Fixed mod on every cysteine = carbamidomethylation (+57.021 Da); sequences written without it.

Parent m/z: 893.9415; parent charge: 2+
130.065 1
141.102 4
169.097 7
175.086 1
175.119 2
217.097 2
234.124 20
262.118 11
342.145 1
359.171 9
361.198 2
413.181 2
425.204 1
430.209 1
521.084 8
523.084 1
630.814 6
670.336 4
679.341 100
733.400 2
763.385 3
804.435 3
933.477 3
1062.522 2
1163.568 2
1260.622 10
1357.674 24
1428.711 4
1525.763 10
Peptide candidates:
1. NFPAPPTEEASTAIWR | 99%
Modified residues: none | Mass error: -0.1 ppm | Intensity explained: 94% | Cleavages seen: 11 of 15 | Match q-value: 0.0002 | Protein: Soluble lytic murein transglycosylase SdpA (sdpA, A0A0H3C7P1) | Observed mass: 1785.868 Da
Fragment ions: 679.341 is y12^2; 1357.674 is y12; 234.124 is a2; 262.118 is b2; 1260.622 is y11; 1525.763 is y14; 359.171 is b3; 169.097 is internal PA; 630.814 is y11^2; 670.336 is y12-H2O^2; 1428.711 is y13; 141.102 is internal PA-CO; 933.477 is y8; 804.435 is y7; 763.385 is y14^2; 1163.568 is y10; 413.181 is b4-NH3; 733.400 is y6; 1062.522 is y9; 175.119 is y1; 361.198 is y2; 430.209 is b4; 342.145 is b3-NH3; 425.204 is internal PPTE

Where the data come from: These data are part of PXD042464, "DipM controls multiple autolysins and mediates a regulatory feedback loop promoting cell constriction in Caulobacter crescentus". organism=Caulobacter vibrioides. Experimental condition: strain: NA1000 derivative; material: cells; extract: anti-FLAG co-immunoprecipitation after formaldehyde crosslinking. The proteins were cleaved with trypsin. Precursors were fragmented using HCD; instrument: Q Exactive Plus.